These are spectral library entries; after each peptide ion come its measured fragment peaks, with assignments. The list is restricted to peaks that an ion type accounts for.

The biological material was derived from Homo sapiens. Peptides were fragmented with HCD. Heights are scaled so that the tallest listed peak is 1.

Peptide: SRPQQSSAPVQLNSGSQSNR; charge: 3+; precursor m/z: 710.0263
169.135 0.15 "int(PV-CO)" / 175.120 0.05 "y1" / 197.130 0.12 "int(PV)" / 202.085 0.02 "int(NS)" / 227.116 0.06 "b2-NH3" / 228.136 0.03 "int(VQ)" / 244.142 0.06 "b2" / 325.189 0.31 "int(PVQ)"
354.178 0.02 "int(PQQ)" / 359.169 0.03 "y3-NH3" / 376.197 0.08 "y3" / 377.188 0.02 "b7-H2O²⁺" / 412.707 0.14 "b8-H2O²⁺" / 416.193 0.02 "y8-H2O²⁺" / 421.713 0.13 "b8²⁺" / 461.235 0.07 "b9-H2O²⁺"
461.734 0.07 "b9-H2O²⁺+i" / 469.255 0.03 "b4" / 470.239 0.25 "b9²⁺" / 504.256 0.06 "y4" / 510.770 0.02 "b10-H2O²⁺" / 519.778 0.09 "b10²⁺" / 536.768 0.09 "y10-H2O²⁺" / 537.258 0.03 "y10-NH3²⁺"
574.799 0.03 "b11-H2O²⁺" / 583.802 0.17 "b11²⁺" / 591.290 0.11 "y5" / 597.314 0.06 "b5" / 635.316 0.08 "y12-NH3²⁺" / 640.347 0.12 "b12²⁺" / 643.830 0.13 "y12²⁺" / 648.310 0.42 "y6"
684.352 0.06 "b6" / 717.330 0.03 "y7-H2O" / 735.344 0.52 "y7" / 740.880 0.07 "b14²⁺" / 753.370 0.03 "b7-H2O" / 771.379 0.08 "b7" / 814.428 0.20 "a8" / 824.408 0.02 "b8-H2O"
831.374 0.07 "y8-H2O" / 832.361 0.19 "y8-NH3" / 842.418 1.00 "b8" / 849.387 0.78 "y8" / 944.454 0.03 "y9-H2O" / 945.446 0.11 "y9-NH3" / 962.474 0.44 "y9" / 1010.550 0.10 "a10"
1038.540 0.36 "b10" / 1090.536 0.24 "y10" / 1166.597 0.20 "b11" / 1269.623 0.02 "y12-NH3" / 1279.689 0.03 "b12" / 1286.653 0.07 "y12"
Confidence in the match: near certain

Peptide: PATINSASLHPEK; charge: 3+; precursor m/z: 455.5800
110.072 0.43 "Imm-H" / 129.102 0.26 "y1-H2O" / 130.086 0.17 "y1-NH3" / 141.102 0.45 "a2" / 147.113 0.32 "y1" / 159.077 0.05 "int(SA)" / 169.097 0.28 "b2" / 173.092 0.05 "int(AT)"
187.144 0.42 "int(TI-CO)" / 202.083 0.05 "int(NS)" / 215.140 0.06 "int(TI)" / 227.102 0.17 "int(PE)" / 228.134 0.06 "int(IN)" / 235.119 0.05 "int(HP)" / 252.134 0.16 "b3-H2O" / 258.145 0.05 "y2-H2O"
270.145 0.27 "b3" / 276.154 0.08 "y2" / 320.171 0.07 "int(SLH-H2O)" / 338.181 0.26 "int(SLH)" / 373.208 1.00 "y3" / 383.229 0.09 "b4" / 391.212 0.05 "y7²⁺" / 449.904 0.05 "p-NH3³⁺"
480.245 0.05 "b5-NH3" / 492.256 0.26 "y4-H2O" / 497.271 0.25 "b5" / 510.267 0.22 "y4" / 539.288 0.06 "y10-H2O²⁺" / 548.286 0.06 "y10²⁺" / 566.296 0.15 "b6-H2O" / 584.297 0.08 "b6"
623.349 0.07 "y5" / 710.382 0.61 "y6" / 724.357 0.16 "b8-H2O" / 781.419 0.33 "y7" / 868.450 0.26 "y8" / 965.468 0.08 "y9-NH3" / 982.496 0.32 "y9"
Confidence in the match: very likely

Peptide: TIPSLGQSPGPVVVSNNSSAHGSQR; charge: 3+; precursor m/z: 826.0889
175.119 0.29 "y1" / 187.144 0.70 "a2" / 215.139 0.24 "b2" / 280.166 0.24 "int(IPS-H2O)" / 298.176 0.16 "int(IPS)" / 351.203 0.11 "int(PGPV)" / 355.198 0.13 "int(PSLG)" / 447.232 0.25 "y4"
483.256 0.21 "int(PSLGQ)" / 572.758 0.12 "y11²⁺" / 584.291 0.23 "y5" / 622.293 0.14 "y12²⁺" / 742.359 0.13 "y7" / 754.712 0.63 "y23³⁺" / 769.885 0.12 "y15²⁺" / 829.394 0.18 "y8"
838.415 0.18 "y17-NH3²⁺" / 846.924 1.00 "y17²⁺" / 890.442 0.44 "y18²⁺" / 920.483 0.15 "b10-H2O" / 943.438 0.12 "y9" / 982.976 0.24 "y20²⁺" / 1057.477 0.13 "y10" / 1131.565 0.34 "y23²⁺"
1144.509 0.39 "y11" / 1243.584 0.17 "y12"
Confidence in the match: near certain

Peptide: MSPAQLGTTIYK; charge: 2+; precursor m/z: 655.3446
101.072 0.15 "Imm-Q" / 104.053 0.18 "Imm-M" / 129.103 0.37 "y1-H2O" / 130.087 0.18 "y1-NH3" / 136.076 0.85 "Imm-Y" / 141.102 0.31 "int(PA-CO)" / 147.113 0.34 "y1" / 169.097 0.35 "int(PA)"
191.085 0.29 "a2" / 219.080 0.18 "b2" / 297.156 0.56 "int(PAQ)" / 310.176 0.29 "y2" / 410.240 0.12 "int(PAQL)" / 453.259 0.11 "y8-H2O²⁺" / 524.309 0.08 "y4" / 537.796 0.15 "y10-NH3²⁺"
546.309 1.00 "y10²⁺" / 589.826 0.10 "y11²⁺" / 682.378 0.72 "y6" / 795.462 0.54 "y7" / 906.495 0.21 "y8-NH3" / 923.520 0.42 "y8" / 994.558 0.45 "y9" / 1091.612 0.41 "y10"
1146.546 0.13 "b11-NH3"
Confidence in the match: near certain

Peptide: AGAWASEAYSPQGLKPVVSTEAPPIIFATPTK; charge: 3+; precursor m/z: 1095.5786
129.066 0.07 "b2" / 129.102 0.28 "y1-H2O" / 147.113 0.07 "y1" / 159.092 1.00 "Imm-W" / 169.097 0.08 "int(AP)" / 169.133 0.09 "int(PV-CO)" / 183.149 0.08 "int(PI-CO)" / 197.129 0.16 "int(PV)"
199.107 0.07 "int(TP)" / 200.102 0.15 "b3" / 211.145 0.07 "int(PI)" / 226.119 0.19 "int(PQ)" / 248.161 0.09 "y2" / 258.122 0.15 "int(AW)" / 283.140 0.17 "int(PQG)" / 288.120 0.08 "int(ASE)"
296.197 0.09 "int(PVV)" / 308.197 0.23 "int(PPI)" / 315.146 0.08 "int(GAW)" / 325.224 0.07 "int(KPV)" / 345.213 0.44 "y3" / 358.186 0.15 "a4" / 386.182 0.32 "b4" / 396.224 0.19 "int(PQGL)"
421.280 0.21 "int(PPII)" / 429.226 0.11 "a5" / 446.264 0.15 "y4" / 457.221 0.21 "b5" / 517.300 0.07 "y5" / 524.320 0.20 "int(PQGLK)" / 542.825 0.15 "y10²⁺" / 639.390 0.14 "int(PPIIFA)"
655.282 0.09 "b7-H2O" / 664.369 0.16 "y6" / 744.330 0.07 "b8" / 777.449 0.12 "y7" / 987.578 0.10 "y9" / 1084.641 0.55 "y10" / 1146.156 0.07 "y22²⁺" / 1155.682 0.14 "y11"
1284.711 0.08 "y12" / 1472.794 0.10 "y14" / 1767.997 0.11 "y17"
Confidence in the match: near certain

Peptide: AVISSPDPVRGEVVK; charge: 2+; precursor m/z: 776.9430
129.103 0.35 "y1-H2O" / 130.087 0.34 "y1-NH3" / 143.119 0.53 "a2" / 147.114 0.61 "y1" / 171.114 0.76 "b2" / 185.094 0.05 "int(SP)" / 185.166 0.07 "int(VI-CO)" / 201.125 0.16 "int(IS)"
213.089 0.12 "int(PD)" / 213.161 0.05 "int(VI)" / 246.182 0.29 "y2" / 284.199 0.35 "b3" / 345.250 0.07 "y3" / 353.220 0.14 "b4-H2O" / 371.231 0.16 "b4" / 440.251 0.19 "b5-H2O"
442.274 0.17 "y8²⁺" / 458.263 0.05 "b5" / 531.321 0.08 "y5" / 539.299 0.06 "int(PVRGE)" / 548.314 0.28 "y10²⁺" / 591.830 0.18 "y11²⁺" / 635.347 0.29 "y12²⁺" / 691.889 0.46 "y13²⁺"
768.433 0.06 "p-NH3²⁺" / 883.540 1.00 "y8" / 998.573 0.08 "y9" / 1078.593 0.06 "y10-NH3" / 1095.621 0.67 "y10" / 1182.654 0.19 "y11" / 1208.632 0.11 "b12" / 1269.686 0.40 "y12"
1307.699 0.18 "b13" / 1378.772 0.06 "a14" / 1382.766 0.07 "y13" / 1383.773 0.09 "y13+i" / 1406.775 0.13 "b14"
Confidence in the match: near certain